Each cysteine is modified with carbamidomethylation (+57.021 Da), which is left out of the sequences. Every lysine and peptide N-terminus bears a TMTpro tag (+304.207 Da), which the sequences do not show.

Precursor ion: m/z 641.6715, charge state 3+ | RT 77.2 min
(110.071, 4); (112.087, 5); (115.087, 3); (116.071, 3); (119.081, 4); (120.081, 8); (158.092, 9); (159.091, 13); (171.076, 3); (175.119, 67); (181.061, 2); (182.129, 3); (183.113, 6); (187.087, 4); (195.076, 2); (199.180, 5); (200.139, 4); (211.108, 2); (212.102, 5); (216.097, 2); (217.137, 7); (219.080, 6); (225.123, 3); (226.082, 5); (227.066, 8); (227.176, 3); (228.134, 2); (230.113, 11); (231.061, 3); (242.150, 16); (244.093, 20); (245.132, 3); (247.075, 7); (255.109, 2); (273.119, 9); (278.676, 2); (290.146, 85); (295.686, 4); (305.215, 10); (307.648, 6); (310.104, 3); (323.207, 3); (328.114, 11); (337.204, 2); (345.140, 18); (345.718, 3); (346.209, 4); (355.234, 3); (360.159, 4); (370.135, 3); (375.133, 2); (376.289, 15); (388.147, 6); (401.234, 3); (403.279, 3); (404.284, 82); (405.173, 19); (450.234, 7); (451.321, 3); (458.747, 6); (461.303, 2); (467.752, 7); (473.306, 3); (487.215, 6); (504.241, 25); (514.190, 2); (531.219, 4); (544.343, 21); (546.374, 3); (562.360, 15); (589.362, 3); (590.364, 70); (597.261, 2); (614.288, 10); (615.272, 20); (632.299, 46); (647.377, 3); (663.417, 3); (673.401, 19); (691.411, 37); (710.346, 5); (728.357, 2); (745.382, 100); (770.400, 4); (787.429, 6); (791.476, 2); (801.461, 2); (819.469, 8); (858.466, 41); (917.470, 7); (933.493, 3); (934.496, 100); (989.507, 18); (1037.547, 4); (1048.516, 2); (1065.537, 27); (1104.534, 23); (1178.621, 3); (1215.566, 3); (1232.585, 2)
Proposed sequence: VWTQDMILQVDDR (0.99)
Modified residues: only the fixed ones; Calculated mass: 1921.9892 Da; Share of listed intensity explained: 84%; Bonds covered: 12 of 12; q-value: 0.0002; Protein match: Epidermal growth factor receptor kinase substrate 8 (EPS8, Q12929); Location: 100-112; Protein's organism: Homo sapiens; Stretches of unproven order: none
Peak annotations:
112.087 → immonium R-NH3
158.092 → y1-NH3
159.091 → immonium W
175.119 → y1
199.180 → internal-IL-CO
200.139 → internal-QV-CO
212.102 → internal-TQ-H2O
216.097 → internal-QD-CO
217.137 → internal-MI-CO
219.080 → internal-DM-CO
227.176 → internal-IL
228.134 → internal-QV
230.113 → internal-TQ
231.061 → internal-DD
242.150 → internal-LQ
244.093 → internal-QD
245.132 → internal-MI
247.075 → internal-DM
273.119 → y2-NH3
290.146 → y2
305.215 → whole tag
307.648 → y5-H2O^2
345.140 → internal-TQD
355.234 → internal-ILQ
360.159 → internal-DMI
375.133 → internal-QDM
376.289 → a1
388.147 → y3-NH3
404.284 → b1
405.173 → y3
487.215 → y4-NH3
504.241 → y4
531.219 → internal-WTQD
590.364 → b2
614.288 → y5-H2O
615.272 → y5-NH3
632.299 → y5
663.417 → a3
673.401 → b3-H2O
691.411 → b3
728.357 → y6-NH3
745.382 → y6
791.476 → a4
801.461 → b4-H2O
819.469 → b4
858.466 → y7
917.470 → b5-NH3
934.496 → b5
989.507 → y8
1037.547 → a6
1048.516 → b6-NH3
1065.537 → b6
1104.534 → y9
1178.621 → b7
1215.566 → y10-NH3
1232.585 → y10

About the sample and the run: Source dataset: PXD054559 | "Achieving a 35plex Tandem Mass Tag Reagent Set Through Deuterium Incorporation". Sample species: Homo sapiens. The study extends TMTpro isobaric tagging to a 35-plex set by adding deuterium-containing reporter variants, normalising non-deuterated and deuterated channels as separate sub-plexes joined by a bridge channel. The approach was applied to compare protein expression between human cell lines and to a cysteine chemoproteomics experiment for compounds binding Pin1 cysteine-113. Conditions of this sample: material: cells. Enzyme: trypsin. Spectra were acquired by HCD fragmentation.